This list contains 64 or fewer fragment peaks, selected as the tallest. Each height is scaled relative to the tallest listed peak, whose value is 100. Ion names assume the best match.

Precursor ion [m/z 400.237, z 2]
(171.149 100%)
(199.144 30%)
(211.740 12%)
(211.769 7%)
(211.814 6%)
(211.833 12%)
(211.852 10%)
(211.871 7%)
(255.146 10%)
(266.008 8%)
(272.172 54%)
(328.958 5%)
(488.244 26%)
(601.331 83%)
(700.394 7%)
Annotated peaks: 171.149 [a2], 601.331 [y5], 272.172 [y2], 199.144 [b2], 488.244 [y4], 255.146 [y2-NH3], 700.394 [y6]
Proposed peptide: VVLSEPR (prob. 0.99)
Modifications: none | Explained intensity: 82% | Backbone bonds with an ion: 4 of 6 | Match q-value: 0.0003 | From protein: Cell division protein SepF (sepF, O31728) | Neutral mass: 798.459 Da | Order not shown by the fragments: S4-E5, P6-R7

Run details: Source species: Bacillus subtilis subsp. subtilis str. 168. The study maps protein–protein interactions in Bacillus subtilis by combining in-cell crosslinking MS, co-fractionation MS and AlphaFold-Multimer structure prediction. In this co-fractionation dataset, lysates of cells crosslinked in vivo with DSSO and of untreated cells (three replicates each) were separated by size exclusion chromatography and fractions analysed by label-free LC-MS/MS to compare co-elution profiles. Conditions of this sample: strain: 168. Protein digestion was performed with trypsin. The mass spectrometer used for acquisition was Q Exactive.